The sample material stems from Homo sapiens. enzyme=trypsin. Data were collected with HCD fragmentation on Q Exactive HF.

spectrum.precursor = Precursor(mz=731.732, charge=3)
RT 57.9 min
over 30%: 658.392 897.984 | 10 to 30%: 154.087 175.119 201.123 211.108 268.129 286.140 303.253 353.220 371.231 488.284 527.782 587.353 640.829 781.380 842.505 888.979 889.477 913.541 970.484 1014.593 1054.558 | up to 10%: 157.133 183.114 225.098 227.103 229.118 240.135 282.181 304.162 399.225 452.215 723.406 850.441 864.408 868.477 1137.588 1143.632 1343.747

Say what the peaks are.
y1 +R 175.119
y2 +E 304.162
y3 +K[+56.0262] 488.284
y4 +V 587.353
y5 +A 658.392
y6 +K[+56.0262] 842.505
y7 +A 913.541
y8 +T 1014.593
y9 +E 1143.632
y11 +SL 1343.747
y15(2+) 897.984
b2 +EV 229.118
b3 +G 286.140
b4 +I 399.225
b8 850.441
y15-H2O(2+) 888.979
y15-NH3(2+) 889.477
b2-H2O 211.108
b3-H2O 268.129
a2 201.123
a4 371.231
int(PE) 227.103
int(PPEQ) 452.215

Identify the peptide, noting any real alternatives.
1) EVGIPPEQSLETAK[+56.0262]AVK[+56.0262]ER, very likely, 90%